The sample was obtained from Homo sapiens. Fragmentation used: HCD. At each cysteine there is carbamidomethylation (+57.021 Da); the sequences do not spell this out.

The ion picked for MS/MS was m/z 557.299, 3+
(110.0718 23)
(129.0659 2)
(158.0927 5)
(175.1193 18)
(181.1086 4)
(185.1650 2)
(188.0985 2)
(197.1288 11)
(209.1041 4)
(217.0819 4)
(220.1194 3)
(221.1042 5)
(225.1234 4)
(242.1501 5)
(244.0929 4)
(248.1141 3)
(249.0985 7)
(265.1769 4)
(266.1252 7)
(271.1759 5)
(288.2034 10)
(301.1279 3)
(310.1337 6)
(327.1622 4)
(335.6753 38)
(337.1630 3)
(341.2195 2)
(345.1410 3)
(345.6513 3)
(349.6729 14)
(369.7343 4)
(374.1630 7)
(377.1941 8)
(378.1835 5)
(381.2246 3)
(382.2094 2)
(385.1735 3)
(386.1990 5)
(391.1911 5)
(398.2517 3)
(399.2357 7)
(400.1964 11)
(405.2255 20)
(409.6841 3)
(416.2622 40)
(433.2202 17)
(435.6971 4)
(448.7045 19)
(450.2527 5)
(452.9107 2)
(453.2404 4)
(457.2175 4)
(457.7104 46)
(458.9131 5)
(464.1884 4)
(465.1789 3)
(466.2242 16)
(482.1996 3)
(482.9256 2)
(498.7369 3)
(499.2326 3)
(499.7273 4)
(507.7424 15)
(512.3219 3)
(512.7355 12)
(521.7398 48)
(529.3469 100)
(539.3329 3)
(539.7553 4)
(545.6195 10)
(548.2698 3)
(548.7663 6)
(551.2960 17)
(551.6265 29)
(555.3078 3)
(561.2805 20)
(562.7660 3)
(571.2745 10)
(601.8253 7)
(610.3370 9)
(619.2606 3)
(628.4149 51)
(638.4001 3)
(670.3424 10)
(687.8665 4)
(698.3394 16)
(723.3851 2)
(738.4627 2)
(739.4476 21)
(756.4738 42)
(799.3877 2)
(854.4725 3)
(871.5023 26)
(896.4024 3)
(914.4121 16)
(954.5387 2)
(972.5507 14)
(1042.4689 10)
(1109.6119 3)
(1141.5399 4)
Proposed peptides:
- (pyro)-QLAHQHTDQVIQLR - 99%
Mods: cyclisation to pyroglutamate on the N-terminus
Calculated monoisotopic mass: 1668.8696 Da
Cleavages seen: 12 of 13
Ions assigned:
110.0718  immonium H
158.0927  y1-NH3
175.1193  y1
181.1086  int AH-CO
197.1288  a2
209.1041  int AH
217.0819  int TD
225.1234  b2
242.1501  int IQ
244.0929  int DQ
265.1769  y4++
266.1252  int HQ
271.1759  y2-NH3
288.2034  y2
337.1630  int AHQ
341.2195  int QVI
345.1410  int TDQ
349.6729  b6++
391.1911  b7-H2O++
398.2517  y3-H2O
399.2357  y3-NH3
400.1964  b7++
405.2255  a4
416.2622  y3
433.2202  b4
448.7045  b8-H2O++
457.7104  b8++
458.9131  y11+++
482.1996  int QHTD
512.3219  y4-NH3
512.7355  b9-H2O++
521.7398  b9++
529.3469  y4
551.2960  prec-H2O+++
551.6265  prec-NH3+++
555.3078  y9++
561.2805  b5
562.7660  b10-NH3++
571.2745  b10++
610.3370  y10-H2O++
628.4149  y5
670.3424  a6
687.8665  y11++
698.3394  b6
723.3851  y12++
739.4476  y6-NH3
756.4738  y6
799.3877  b7
854.4725  y7-NH3
871.5023  y7
896.4024  b8-H2O
914.4121  b8
954.5387  y8-H2O
972.5507  y8
1042.4689  b9
1109.6119  y9
1141.5399  b10